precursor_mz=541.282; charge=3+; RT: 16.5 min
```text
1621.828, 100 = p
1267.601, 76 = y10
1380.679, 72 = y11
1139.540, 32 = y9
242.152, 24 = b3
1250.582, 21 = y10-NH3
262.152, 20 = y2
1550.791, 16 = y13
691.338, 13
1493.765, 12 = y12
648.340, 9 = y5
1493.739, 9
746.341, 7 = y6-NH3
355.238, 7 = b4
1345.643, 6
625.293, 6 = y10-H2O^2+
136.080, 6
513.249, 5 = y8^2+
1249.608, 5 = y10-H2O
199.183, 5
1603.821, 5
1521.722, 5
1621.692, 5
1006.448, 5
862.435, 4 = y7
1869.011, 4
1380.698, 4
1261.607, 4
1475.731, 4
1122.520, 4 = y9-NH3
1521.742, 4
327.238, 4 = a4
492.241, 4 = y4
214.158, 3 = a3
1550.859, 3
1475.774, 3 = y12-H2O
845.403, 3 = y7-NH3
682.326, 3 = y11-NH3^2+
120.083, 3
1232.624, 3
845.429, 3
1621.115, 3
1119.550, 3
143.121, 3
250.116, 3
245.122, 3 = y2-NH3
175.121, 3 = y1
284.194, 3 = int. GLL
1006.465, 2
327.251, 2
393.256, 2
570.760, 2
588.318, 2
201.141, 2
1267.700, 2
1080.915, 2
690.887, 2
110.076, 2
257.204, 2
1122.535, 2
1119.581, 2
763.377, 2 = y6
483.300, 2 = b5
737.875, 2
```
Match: AGLLQNYVDRTESR
How sure: very strong, 99%
Lower-ranked matches: nothing close
Molecular formula: C68H112N22O24
Calculated monoisotopic mass: 1620.8220 Da
Explained intensity: 77%
Backbone bonds with an ion: 12 of 13
Protein match: Neutral amino acid transporter B(0) (SLC1A5, Q15758)
Protein positions: 479-492
Neutral mass: 1620.824 Da

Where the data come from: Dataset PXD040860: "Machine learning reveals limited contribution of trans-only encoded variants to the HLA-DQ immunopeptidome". Organism: Homo sapiens. The sample: run type: fraction series; strain: IHW09084; material: HLA-homozygous B lymphoblastoid cells; medium: RPMI with 15% fetal bovine serum and sodium pyruvate; extract: HLA-DQ-bound peptides (SPVL3 antibody affinity eluate); fraction: RP-HPLC fraction 21. The analysis was done without digesting the sample with a protease. Acquisition instrument: TripleTOF 5600.